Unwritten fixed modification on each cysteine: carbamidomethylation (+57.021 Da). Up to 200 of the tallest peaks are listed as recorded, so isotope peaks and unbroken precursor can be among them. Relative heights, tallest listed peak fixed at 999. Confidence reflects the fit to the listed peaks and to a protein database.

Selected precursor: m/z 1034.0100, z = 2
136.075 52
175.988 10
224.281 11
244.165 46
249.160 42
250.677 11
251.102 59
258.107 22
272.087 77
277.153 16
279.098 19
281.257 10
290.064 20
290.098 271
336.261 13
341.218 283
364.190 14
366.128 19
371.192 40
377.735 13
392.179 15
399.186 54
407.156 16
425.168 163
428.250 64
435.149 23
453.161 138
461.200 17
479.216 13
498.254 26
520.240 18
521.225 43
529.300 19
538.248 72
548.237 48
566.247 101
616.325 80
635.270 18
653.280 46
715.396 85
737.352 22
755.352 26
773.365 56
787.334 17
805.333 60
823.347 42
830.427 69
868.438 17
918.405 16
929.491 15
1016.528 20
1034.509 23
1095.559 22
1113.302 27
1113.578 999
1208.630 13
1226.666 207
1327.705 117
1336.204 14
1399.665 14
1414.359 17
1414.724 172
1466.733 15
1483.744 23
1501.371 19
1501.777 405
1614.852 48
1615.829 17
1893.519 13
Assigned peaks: y2 at 244.165; y3 at 341.218; y4 at 428.250; y5 at 529.300; y6 at 616.325; y7 at 715.396; y8 at 830.427; y9 at 929.491; y10 at 1016.528; y11 at 1113.578; y12 at 1226.666; y13 at 1327.705; y14 at 1414.724; y15 at 1501.777; y16 at 1614.852; b3 at 290.098; b4 at 453.161; b5 at 566.247; b6 at 653.280; y11-H2O at 1095.559; y15-H2O at 1483.744; b3-H2O at 272.087; b4-H2O at 435.149; b5-H2O at 548.237; b6-H2O at 635.270; b8-H2O at 823.347; a4 at 425.168; a5 at 538.248; int. YI-CO at 249.160; int. DY-CO at 251.102; int. YI at 277.153; int. DY at 279.098; int. SDY at 366.128; int. DYI at 392.179; int. PSVD at 399.186; int. SDYI at 479.216; int. PSVDV at 498.254; imm. Y at 136.075
First choice: SSDYISSTLPSVDVSTSPPK
Conf.: 99%
PTMs: none | Theoretical neutral mass: 2066.0055 Da | Precursor mass error: -0.0 ppm | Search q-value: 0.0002 | Precursor neutral mass: 2066.005 Da

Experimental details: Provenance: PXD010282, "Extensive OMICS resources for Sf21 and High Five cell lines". Species listed for the study: Spodoptera frugiperda and Trichoplusia ni. Cleaved with trypsin. These are deconvoluted peaks, so an ion of higher charge, the precursor included, can appear at its 1+ m/z.